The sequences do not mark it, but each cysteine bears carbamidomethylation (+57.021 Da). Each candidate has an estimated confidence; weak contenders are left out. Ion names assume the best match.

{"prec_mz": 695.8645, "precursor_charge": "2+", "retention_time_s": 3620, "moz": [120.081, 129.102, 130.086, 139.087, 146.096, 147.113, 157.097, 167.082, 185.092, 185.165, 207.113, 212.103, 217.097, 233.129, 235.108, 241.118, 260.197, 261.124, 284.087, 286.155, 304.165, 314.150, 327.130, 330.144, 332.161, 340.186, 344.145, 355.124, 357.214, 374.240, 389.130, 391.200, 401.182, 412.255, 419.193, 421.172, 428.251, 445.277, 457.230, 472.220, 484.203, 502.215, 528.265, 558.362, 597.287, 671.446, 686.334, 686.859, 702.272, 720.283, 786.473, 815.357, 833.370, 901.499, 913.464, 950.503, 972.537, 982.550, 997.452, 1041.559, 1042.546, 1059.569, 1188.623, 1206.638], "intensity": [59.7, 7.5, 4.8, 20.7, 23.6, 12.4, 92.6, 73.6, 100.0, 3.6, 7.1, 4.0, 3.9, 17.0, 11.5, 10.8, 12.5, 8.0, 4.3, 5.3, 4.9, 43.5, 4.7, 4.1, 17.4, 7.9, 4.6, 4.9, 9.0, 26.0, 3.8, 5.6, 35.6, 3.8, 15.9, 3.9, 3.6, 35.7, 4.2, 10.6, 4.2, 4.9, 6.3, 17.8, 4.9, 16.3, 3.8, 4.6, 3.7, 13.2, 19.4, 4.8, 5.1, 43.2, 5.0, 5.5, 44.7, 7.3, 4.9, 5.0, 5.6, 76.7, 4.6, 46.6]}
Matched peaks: 120.081 is imm. F, 129.102 is y1-H2O, 130.086 is y1-NH3, 147.113 is y1, 157.097 is a2, 167.082 is b2-H2O, 185.092 is b2, 207.113 is internal SF-CO, 217.097 is internal SF-H2O, 235.108 is internal SF, 260.197 is y2, 304.165 is a3, 314.150 is b3-H2O, 332.161 is b3, 344.145 is internal DDL, 357.214 is y3-NH3, 374.240 is y3, 389.130 is internal SADD, 391.200 is a4, 401.182 is b4-H2O, 412.255 is internal LLAN, 419.193 is b4, 421.172 is internal FSAD, 428.251 is y4-NH3, 445.277 is y4, 457.230 is internal DDLL, 472.220 is b5-H2O, 558.362 is y5, 671.446 is y6, 686.859 is precursor-H2O²⁺, 702.272 is b7-H2O, 720.283 is b7, 786.473 is y7, 815.357 is b8-H2O, 833.370 is b8, 901.499 is y8, 972.537 is y9, 1041.559 is y10-H2O, 1042.546 is y10-NH3, 1059.569 is y10, 1188.623 is y11-H2O, 1206.638 is y11
Candidates:
1. [Delta:H(2)C(2)]-ASFSADDLLANLK: probable
Modified residues: an acetaldehyde adduct on the N-terminus | Precursor error: +0.3 ppm | Intensity explained: 85% | Cleavages seen: 11 of 12 | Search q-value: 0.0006 | From protein: Large ribosomal subunit protein uL1 (rplA, P36236) | Location: 179-191 | Taxon: Synechocystis sp. | Measured neutral mass: 1389.714 Da

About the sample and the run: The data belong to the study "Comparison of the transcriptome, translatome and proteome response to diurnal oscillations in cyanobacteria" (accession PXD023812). The sample analysed here came from Synechocystis sp. PCC 6803 substr. GT-I. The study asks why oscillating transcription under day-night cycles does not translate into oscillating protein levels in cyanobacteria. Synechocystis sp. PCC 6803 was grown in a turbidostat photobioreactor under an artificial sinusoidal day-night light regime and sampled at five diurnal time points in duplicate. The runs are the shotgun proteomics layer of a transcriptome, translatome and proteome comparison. Bead-beating lysis in 8 M urea/TEAB, DTT/CAA reduction-alkylation, Lys-C then trypsin digestion, C18 Sep-Pak cleanup; nanoLC on 50 cm C18 column, 90 min gradient, Q Exactive HF data-dependent Top 8 acquisition. Sample details: strain: PCC 6803 substrain GT-I; material: cells; medium: BG-11; setting: turbidostat photobioreactor, artificial day-night light regime, 7% CO2. The sample was digested using trypsin. MS instrument: Q Exactive HF | fragmentation: HCD.